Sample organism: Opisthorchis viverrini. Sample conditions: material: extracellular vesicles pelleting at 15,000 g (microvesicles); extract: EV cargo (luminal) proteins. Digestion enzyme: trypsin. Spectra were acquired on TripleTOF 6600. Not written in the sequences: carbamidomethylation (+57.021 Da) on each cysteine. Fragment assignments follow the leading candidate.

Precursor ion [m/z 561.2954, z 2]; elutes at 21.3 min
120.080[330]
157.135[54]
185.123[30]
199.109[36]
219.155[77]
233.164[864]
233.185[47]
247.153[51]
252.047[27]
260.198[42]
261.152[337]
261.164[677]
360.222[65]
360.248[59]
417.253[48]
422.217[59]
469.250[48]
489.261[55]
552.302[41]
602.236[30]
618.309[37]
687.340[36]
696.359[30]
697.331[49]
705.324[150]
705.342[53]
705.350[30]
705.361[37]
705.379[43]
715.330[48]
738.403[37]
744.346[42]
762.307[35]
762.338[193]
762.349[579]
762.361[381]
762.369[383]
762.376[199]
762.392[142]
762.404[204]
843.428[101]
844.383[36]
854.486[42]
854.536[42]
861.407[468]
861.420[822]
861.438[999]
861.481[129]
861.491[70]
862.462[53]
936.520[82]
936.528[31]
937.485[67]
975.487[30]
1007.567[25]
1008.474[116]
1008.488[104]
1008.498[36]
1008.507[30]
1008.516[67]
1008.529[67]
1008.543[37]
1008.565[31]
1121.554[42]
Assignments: 260.198 is y2, 489.261 is y4, 618.309 is y5, 705.342 is y6, 762.361 is y7, 861.438 is y8, 1008.498 is y9, 261.164 is b2, 360.222 is b3, 417.253 is b4, 975.487 is b9, 687.340 is y6-H2O, 744.346 is y7-H2O, 843.428 is y8-H2O, 422.217 is y8-H2O++, 844.383 is b8-H2O, 233.164 is a2, 120.080 is immonium F
Suggested sequence: LFVGSEDNIK
P(correct): 99%
PTMs: none
Elemental formula: C50H80N12O17
Theoretical neutral mass: 1120.5764 Da
Share of listed intensity explained: 42%
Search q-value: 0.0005
From protein: Uncharacterized protein (T265_02075, A0A075AII7)
Position in protein: 28-37
Precursor neutral mass: 1120.576 Da
Order not fixed by the main ion series: D7-N8